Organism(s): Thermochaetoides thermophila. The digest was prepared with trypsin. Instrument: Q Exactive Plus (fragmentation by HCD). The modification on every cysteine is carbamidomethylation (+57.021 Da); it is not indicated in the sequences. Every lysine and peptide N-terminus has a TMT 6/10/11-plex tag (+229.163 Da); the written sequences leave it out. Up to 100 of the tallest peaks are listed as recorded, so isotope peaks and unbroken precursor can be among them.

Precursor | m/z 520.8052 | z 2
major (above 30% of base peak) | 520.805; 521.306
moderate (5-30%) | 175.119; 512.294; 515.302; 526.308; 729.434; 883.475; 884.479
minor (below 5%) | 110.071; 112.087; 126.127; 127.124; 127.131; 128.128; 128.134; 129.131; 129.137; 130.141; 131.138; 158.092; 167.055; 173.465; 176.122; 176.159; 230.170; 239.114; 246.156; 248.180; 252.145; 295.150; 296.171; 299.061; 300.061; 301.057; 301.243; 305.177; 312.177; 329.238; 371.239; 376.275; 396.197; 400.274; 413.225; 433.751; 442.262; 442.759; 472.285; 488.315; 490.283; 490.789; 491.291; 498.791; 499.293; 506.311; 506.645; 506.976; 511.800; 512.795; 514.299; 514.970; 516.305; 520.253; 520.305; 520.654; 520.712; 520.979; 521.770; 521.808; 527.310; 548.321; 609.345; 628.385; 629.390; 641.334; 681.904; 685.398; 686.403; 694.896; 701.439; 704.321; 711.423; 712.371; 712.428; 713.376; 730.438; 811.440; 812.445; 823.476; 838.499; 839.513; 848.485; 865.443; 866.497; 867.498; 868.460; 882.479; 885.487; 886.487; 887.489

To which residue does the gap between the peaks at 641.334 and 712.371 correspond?
They sit 71.037 apart, and that matches alanine (A) (residue mass 71.037).

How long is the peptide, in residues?
7 residues long.

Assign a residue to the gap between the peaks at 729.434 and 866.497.
The observed gap, 137.063, agrees with the residue mass of histidine (H), 137.059.

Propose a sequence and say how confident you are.
VADITHR
Estimated probability: 99%

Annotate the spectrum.
immonium H (110.071) | immonium R-NH3 (112.087) | reporter (126.127) | reporter (127.124) | reporter (127.131) | reporter (128.128) | reporter (128.134) | reporter (129.131) | reporter (129.137) | reporter (130.141) | reporter (131.138) | y1-NH3 (158.092) | y1 (175.119) | y1 13C (176.122) | whole tag (230.170) | int(TH) (239.114) | y2-NH3 (295.150) | a1 (301.243) | y2 (312.177) | b1 (329.238) | y3-NH3 (396.197) | b2 (400.274) | y3 (413.225) | b6^2 (433.751) | precursor-H2O^2 (511.800) | precursor-NH3^2 (512.294) | precursor-NH3^2 13C (512.795) | b3 (515.302) | b3 13C (516.305) | precursor^2 (520.805) | precursor^2 13C (521.306) | precursor^2 13C2 (521.808) | y4 (526.308) | y4 13C (527.310) | b4 (628.385) | b4 13C (629.390) | y5 (641.334) | a5 (701.439) | b5-H2O (711.423) | y6 (712.371) | b5-H2O 13C (712.428) | y6 13C (713.376) | b5 (729.434) | b5 13C (730.438) | a6 (838.499) | b6-H2O (848.485) | b6 (866.497) | b6 13C (867.498)

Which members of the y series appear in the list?
y1, y2, y3, y4, y5 and y6.

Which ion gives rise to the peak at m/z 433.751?
At m/z 433.751 the ion is b6^2, which denotes the first 6 residues (VADITH), charge 2+.

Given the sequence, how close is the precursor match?
Computed m/z 520.8061, giving -1.8 ppm error.